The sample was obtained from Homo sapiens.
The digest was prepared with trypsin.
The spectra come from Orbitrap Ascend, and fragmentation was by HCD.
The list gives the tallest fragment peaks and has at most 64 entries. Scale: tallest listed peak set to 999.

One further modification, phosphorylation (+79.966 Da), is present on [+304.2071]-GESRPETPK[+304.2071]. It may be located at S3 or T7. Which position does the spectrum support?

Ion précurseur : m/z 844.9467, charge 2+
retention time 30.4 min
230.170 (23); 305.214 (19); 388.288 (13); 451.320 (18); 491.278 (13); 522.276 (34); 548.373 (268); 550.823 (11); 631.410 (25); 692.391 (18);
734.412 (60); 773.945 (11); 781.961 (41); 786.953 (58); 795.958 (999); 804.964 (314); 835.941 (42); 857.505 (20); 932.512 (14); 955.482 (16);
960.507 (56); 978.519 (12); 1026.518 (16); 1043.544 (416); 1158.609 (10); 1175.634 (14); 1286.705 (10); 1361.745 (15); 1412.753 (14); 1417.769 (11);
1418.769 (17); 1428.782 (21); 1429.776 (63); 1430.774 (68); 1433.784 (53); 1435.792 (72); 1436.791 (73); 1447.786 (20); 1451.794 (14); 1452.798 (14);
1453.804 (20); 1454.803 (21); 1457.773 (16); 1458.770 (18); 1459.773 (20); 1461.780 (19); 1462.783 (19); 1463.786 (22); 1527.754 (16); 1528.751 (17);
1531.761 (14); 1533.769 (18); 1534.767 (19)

The evidence from b4 at 734.412, y5 at 955.482 and b6 at 960.507 fits T7 and not S3. The modification is assigned to T7: [+304.2071]-GESRPET[+79.9663]PK[+304.2071].

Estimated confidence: 0.99
Peak annotations: tag ion = 305.21 | y1 = 451.32 | b2 = 491.28 | b7-H3PO4^2 = 522.28 | y2 = 548.37 | y7-H3PO4^2 = 550.82 | y3-H3PO4 = 631.41 | b4 = 734.41 | p-H3PO4^2 = 795.96 | p-H2O^2 = 835.94 | y5-H3PO4 = 857.51 | a6 = 932.51 | y5 = 955.48 | b6 = 960.51 | b7-H3PO4 = 1043.54